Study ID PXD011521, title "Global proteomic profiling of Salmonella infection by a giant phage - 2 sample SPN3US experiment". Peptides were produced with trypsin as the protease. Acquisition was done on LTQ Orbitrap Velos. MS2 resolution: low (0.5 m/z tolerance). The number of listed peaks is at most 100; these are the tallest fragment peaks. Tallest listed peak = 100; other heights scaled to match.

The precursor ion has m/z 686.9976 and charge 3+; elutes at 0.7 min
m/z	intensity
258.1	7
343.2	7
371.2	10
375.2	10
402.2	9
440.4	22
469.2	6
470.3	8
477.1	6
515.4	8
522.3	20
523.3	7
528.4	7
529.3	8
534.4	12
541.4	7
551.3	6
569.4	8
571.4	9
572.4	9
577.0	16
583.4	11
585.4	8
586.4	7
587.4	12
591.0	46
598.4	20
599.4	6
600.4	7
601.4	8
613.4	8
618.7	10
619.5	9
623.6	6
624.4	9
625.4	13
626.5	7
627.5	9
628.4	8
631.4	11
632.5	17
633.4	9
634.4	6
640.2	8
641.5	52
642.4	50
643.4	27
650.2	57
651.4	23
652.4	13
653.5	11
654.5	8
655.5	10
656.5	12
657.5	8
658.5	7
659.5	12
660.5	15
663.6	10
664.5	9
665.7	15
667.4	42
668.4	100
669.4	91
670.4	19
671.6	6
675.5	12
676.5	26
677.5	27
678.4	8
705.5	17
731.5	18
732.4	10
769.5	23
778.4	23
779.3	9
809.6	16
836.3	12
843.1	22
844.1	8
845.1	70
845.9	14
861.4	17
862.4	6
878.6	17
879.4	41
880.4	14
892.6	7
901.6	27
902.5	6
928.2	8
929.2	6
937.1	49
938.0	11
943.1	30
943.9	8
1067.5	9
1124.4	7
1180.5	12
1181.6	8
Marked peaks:
258.1: b(3)
343.2: a(4)
371.2: b(4)
375.2: y(3)
440.4: y(7)++
522.3: y(4)
523.3: y(4) isotope
534.4: b(10)++
591.0: b(11)++
598.4: b(6)
599.4: b(6) isotope
618.7: y(10)++
641.5: b(12)++
650.2: y(5)
651.4: y(5) isotope
667.4: a(7)
668.4: y(17)+++
705.5: b(13)++
731.5: y(12)++
769.5: b(14)++
778.4: y(6)
779.3: y(6) isotope
809.6: y(13)++
843.1: b(15)++
845.1: y(14)++
861.4: y(7)-H2O
878.6: b(16)++
879.4: y(7)
880.4: y(7) isotope
892.6: y(15)-H2O++
901.6: y(15)++
937.1: y(16)++
943.1: b(17)++
1067.5: b(10)
1180.5: b(11)
1181.6: b(11) isotope
Proposed peptide: GEAIARPQEDITQQM[Oxidation]AER 99%
Theoretical neutral mass: 2057.9800 Da
Explained intensity: 53%
Bond coverage: 15 of 17
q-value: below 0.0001
Order taken from the database: P7-Q8, E9-D10